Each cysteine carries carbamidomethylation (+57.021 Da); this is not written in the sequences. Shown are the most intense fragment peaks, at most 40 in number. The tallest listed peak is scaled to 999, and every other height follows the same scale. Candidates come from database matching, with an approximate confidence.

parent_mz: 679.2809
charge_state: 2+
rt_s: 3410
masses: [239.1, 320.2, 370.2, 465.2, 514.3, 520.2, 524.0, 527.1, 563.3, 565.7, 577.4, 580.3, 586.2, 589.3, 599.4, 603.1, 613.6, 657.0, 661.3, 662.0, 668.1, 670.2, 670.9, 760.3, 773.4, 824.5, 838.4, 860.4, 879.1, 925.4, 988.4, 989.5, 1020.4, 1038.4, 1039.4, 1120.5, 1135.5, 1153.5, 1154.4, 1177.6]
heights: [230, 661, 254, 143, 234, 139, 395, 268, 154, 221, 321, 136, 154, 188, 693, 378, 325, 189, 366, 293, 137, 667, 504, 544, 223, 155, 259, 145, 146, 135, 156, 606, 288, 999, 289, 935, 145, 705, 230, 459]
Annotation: b9 = 1038.4, b10 = 1153.5, p-H2O++ = 670.2, y2 = 320.2, b10++ = 577.4, b9 isotope = 1039.4, b9-H2O = 1020.4, b7 = 838.4, a2 = 239.1, b10 isotope = 1154.4, b10-H2O = 1135.5, b4 = 465.2, y4 = 520.2, b5 = 580.3, b8 = 925.4
Peptide: EHTPDEESIDW
Est. probability: 99%
Mods: none | Theoretical neutral mass: 1356.5470 Da | Precursor mass error: +0.2 ppm | Intensity explained: 40% | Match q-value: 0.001 | Source protein: Vesicular integral-membrane protein VIP36 (LMAN2, Q12907) | Location: 279-289 | Taxon: Homo sapiens | Termini: one end was not made by the enzyme | Order taken from the database: E1-P4

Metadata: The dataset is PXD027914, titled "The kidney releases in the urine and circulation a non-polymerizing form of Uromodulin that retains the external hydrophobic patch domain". The sample was sourced from Homo sapiens. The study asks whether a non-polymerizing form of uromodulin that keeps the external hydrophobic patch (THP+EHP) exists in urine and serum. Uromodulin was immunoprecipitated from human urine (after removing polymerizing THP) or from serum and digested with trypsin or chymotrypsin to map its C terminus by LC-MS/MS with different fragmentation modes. The peptides result from digestion with chymotrypsin. These are CID spectra. Low-resolution MS/MS; allow 0.5 m/z on fragment masses.